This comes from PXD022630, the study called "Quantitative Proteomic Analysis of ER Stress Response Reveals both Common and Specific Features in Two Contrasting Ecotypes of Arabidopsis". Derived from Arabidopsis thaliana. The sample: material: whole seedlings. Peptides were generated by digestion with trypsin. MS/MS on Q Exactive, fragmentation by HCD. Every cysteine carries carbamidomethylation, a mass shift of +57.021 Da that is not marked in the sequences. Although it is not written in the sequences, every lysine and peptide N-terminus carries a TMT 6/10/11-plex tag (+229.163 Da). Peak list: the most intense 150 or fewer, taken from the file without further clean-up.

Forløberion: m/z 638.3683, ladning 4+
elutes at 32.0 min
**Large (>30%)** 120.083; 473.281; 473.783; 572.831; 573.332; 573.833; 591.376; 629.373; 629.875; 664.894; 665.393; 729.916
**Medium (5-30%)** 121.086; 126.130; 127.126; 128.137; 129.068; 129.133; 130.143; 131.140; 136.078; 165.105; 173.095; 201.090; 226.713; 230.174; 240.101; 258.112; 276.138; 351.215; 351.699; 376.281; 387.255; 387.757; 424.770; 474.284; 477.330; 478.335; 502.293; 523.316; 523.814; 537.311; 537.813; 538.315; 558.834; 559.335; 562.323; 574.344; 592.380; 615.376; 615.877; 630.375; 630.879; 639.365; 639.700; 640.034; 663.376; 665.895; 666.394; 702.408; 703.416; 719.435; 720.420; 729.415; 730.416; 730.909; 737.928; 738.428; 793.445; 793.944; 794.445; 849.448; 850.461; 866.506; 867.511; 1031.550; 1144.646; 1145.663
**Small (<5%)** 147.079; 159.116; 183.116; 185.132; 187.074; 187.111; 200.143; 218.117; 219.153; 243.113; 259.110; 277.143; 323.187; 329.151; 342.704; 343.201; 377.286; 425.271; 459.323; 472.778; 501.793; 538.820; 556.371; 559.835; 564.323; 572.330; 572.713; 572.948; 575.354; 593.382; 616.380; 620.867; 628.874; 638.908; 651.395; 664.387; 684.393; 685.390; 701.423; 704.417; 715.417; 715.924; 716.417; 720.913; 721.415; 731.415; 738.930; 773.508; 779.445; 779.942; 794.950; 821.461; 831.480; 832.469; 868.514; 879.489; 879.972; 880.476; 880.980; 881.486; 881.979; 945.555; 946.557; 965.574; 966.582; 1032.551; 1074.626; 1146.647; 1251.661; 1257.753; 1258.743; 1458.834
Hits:
1) KADGN(+0.98)GAAIAEQVFQNTK, highly likely, 95%
Mods: deamidation on N5; Mass error: +15.0 ppm; Cleavages seen: 14 of 17; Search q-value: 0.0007; Taxon: Arabidopsis thaliana; Precursor neutral mass: 2549.444 Da
Fragment annotation: b8++ at 572.831 | b8++ M+1 at 573.332 | b9++ M+1 at 629.875 | b9++ at 629.373 | b10++ M+1 at 665.393 | F immonium at 120.083 | b5++ at 473.281 | b11++ M+1 at 729.916 | y3 at 591.376 | b10++ at 664.894 | b8++ M+2 at 573.833 | b5++ M+1 at 473.783 | b9++ M+2 at 630.375 | b10++ M+2 at 665.895 | b7++ M+1 at 537.813 | b11++ at 729.415 | b7++ at 537.311 | y1 at 376.281 | tag reporter at 130.143 | tag reporter at 131.140 | tag reporter at 126.130 | b11++ M+2 at 730.416 | tag reporter at 129.133 | tag reporter at 127.126 | y2 at 477.330 | tag reporter at 128.137 | y5 at 866.506 | whole tag at 230.174 | y4 at 719.435 | y3-NH3 at 574.344 | int AE at 201.090 | y5 M+1 at 867.511 | y4-NH3 at 702.408 | y3 M+1 at 592.380 | b3++ at 387.255 | b12++ at 793.445 | b5++ M+2 at 474.284 | y4-NH3 M+1 at 703.416 | b7++ M+2 at 538.315 | b3++ M+1 at 387.757 | int EQ-H2O at 240.101 | b11++ M+3 at 730.909 | int FQ at 276.138 | b10++ M+3 at 666.394 | y4-H2O++ at 351.215 | int GA at 129.068 | y2 M+1 at 478.335 | b8 at 1144.646 | b9++ M+3 at 630.879 | F immonium M+1 at 121.086 | b8 M+1 at 1145.663 | int EQ at 258.112 | int AE-CO at 173.095 | b6++ M+1 at 502.293 | y1 M+1 at 377.286 | b6++ at 501.793 | y3-NH3 M+1 at 575.354 | int AEQ at 329.151 | b5 at 945.555 | y6 at 965.574 | b3 at 773.508 | y5 M+2 at 868.514 | b5 M+1 at 946.557 | y3 M+2 at 593.382 | y6 M+1 at 966.582 | y4-H2O at 701.423 | int AD at 187.074 | b8 M+2 at 1146.647 | y2-H2O at 459.323 | int AI at 185.132 | int QN at 243.113 | y4-NH3 M+2 at 704.417 | int FQ M+1 at 277.143 | b7++ M+3 at 538.820